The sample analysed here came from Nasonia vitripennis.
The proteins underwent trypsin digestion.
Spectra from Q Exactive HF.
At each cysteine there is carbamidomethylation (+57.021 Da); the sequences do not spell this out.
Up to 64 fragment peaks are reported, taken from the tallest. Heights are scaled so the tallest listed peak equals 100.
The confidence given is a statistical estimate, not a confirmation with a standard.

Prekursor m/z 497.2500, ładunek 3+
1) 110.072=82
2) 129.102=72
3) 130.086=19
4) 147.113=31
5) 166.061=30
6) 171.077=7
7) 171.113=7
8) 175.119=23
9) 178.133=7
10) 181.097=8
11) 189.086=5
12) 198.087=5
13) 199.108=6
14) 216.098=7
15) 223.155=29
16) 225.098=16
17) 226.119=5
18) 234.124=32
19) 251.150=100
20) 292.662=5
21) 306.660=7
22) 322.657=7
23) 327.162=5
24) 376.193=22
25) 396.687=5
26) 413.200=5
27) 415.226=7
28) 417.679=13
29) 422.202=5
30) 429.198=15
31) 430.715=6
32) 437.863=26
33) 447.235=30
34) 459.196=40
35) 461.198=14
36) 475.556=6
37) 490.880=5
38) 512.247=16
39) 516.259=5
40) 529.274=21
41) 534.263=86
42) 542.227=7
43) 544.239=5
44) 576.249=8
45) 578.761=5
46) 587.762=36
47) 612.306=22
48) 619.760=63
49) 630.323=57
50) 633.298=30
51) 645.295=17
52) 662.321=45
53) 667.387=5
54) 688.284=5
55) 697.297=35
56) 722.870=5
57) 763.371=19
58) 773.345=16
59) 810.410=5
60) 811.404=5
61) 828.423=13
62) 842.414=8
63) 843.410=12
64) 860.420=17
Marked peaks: {"y1": 175.119, "y3": 376.193, "y4": 447.235, "y5": 534.263, "y6": 662.321, "y7": 763.371, "y8": 860.420, "y8++": 430.715, "b5": 415.226, "b6": 529.274, "b7": 630.323, "b9": 828.423, "y5-H2O": 516.259, "y6-NH3": 645.295, "y6-H2O++": 322.657, "y8-H2O": 842.414, "y8-NH3++": 422.202, "b4-NH3": 327.162, "b6-NH3": 512.247, "b7-H2O": 612.306, "b7-H2O++": 306.660, "b9-H2O": 810.410, "b9-NH3": 811.404, "internal GSA-H2O": 198.087, "internal GSA": 216.098}
What it could be:
1) KGSAANTPTQSASNR (0.99)
PTMs: none
Chemical formula: C58H100N22O24
Calculated mass: 1488.7281 Da
Mass error: +0.1 ppm
Share of listed intensity explained: 36%
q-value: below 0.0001
Order not shown by the fragments: K1-A5, S13-N14